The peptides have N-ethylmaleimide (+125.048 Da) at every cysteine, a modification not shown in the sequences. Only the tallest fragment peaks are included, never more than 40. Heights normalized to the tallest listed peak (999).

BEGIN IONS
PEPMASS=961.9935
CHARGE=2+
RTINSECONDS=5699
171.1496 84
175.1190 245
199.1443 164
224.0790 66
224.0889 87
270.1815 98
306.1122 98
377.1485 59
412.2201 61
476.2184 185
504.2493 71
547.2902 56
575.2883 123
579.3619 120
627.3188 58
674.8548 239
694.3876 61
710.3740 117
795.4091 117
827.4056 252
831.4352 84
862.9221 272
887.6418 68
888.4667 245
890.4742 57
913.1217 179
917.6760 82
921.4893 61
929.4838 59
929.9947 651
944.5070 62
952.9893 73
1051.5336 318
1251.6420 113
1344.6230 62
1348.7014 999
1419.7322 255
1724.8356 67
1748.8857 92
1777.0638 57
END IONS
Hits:
1. VVASM[Oxidation]APSIYGHDYIKR: confident, 99%
Mods: oxidation on M5; Precursor mass error: +0.2 ppm; Backbone bonds with an ion: 10 of 16; Protein match: DNA replication licensing factor Mcm2 (Mcm2, P49735); Observed mass: 1921.972 Da; Residues the ladder does not order: S4-M5, S8-I9, G11-H12, Y14-K16
Fragment annotation:
ion	m/z
y11	1348.7014
precursor-CH4SO^2	929.9947
y8	1051.5336
y15^2	862.9221
y12	1419.7322
y14^2	827.4056
y1	175.1190
y7	888.4667
y11^2	674.8548
b2	199.1443
b6	575.2883
y4	579.3619
y12^2	710.3740
y14-CH4SO^2	795.4091
y10	1251.6420
int. ASM[Oxidation]	306.1122
b3	270.1815
a2	171.1496
precursor-H2O^2	952.9893
b5	504.2493
y15	1724.8356
b13	1344.6230
y5	694.3876
int. ASM[Oxidation]A	377.1485
a6	547.2902

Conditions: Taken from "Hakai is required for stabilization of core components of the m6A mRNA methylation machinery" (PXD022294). The origin of the sample is Drosophila melanogaster. The sample: strain: S2R+; material: cells; genotype: control knockdown (lacZ dsRNA). The protease used was trypsin. Note that the data were acquired on Q Exactive Plus with HCD fragmentation.